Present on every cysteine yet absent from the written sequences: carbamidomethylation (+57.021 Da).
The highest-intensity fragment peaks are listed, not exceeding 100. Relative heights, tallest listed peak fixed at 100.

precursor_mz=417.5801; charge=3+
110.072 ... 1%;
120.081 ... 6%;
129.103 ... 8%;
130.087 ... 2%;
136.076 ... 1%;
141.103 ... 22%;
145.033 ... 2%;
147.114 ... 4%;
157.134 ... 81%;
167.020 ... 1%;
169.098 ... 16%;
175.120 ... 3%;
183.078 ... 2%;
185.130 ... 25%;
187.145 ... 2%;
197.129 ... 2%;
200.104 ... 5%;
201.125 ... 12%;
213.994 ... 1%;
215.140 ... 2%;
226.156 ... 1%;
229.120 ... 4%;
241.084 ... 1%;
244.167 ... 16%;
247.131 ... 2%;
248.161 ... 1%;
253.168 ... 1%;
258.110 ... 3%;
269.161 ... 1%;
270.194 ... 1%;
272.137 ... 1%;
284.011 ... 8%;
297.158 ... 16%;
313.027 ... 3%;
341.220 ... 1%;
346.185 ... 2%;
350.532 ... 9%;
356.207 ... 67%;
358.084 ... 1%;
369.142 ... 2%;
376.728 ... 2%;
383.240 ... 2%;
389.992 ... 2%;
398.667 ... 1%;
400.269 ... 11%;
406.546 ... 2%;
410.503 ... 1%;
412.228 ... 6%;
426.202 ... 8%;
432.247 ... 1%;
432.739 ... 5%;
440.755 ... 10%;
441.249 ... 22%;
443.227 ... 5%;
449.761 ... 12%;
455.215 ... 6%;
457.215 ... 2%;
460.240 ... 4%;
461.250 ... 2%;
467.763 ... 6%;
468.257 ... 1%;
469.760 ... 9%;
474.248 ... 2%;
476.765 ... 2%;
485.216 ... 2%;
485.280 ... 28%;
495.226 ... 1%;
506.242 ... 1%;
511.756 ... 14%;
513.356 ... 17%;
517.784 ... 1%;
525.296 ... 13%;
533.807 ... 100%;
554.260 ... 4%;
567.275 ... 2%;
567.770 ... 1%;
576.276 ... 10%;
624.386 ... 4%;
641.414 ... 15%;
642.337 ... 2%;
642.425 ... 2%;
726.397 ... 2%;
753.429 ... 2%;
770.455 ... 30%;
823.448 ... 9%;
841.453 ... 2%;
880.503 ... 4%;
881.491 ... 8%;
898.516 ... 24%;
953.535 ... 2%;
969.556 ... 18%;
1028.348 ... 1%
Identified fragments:
y1 +K 147.114
y2 +P 244.167
y3 +R 400.269
y4 +L 513.356
y5 +Q 641.414
y6 +E 770.455
y7 +Q 898.516
y7^2 449.761
y8 +A 969.556
y8^2 485.280
y9^2 +P 533.807
y9^3 356.207
b2 +AL 185.130
y1-18 129.103
y1-17 130.087
y2-18 226.156
y3-17 383.240
y5-17 624.386
y6-17 753.429
y6-18^2 376.728
y7-18 880.503
y7-17 881.491
y7-18^2 440.755
y7-17^2 441.249
y8-17^2 476.765
y9-17^2 525.296
a2 157.134
int. PA-28 141.103
int. PA 169.098
int. AQ 200.104
int. QE 258.110
int. LR 270.194
int. PAQ 297.158
int. PAQE 426.202
int. PAQEQ 554.260
Candidate peptides:
#1 ALPAQEQLRPK: very strong
Formula: C55H95N17O16
Calculated monoisotopic mass: 1249.7143 Da
Precursor mass error: +3.4 ppm
Cleavages seen: 9 of 10
Protein match: Nuclear receptor subfamily 1 group D member 2 (NR1D2, Q14995)
Protein positions: 220-230
Protein's organism: Homo sapiens
Precursor neutral mass: 1249.718 Da
Order not shown by the fragments: A1-L2

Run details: Biological source: Homo sapiens. The peptide ions were fragmented by HCD.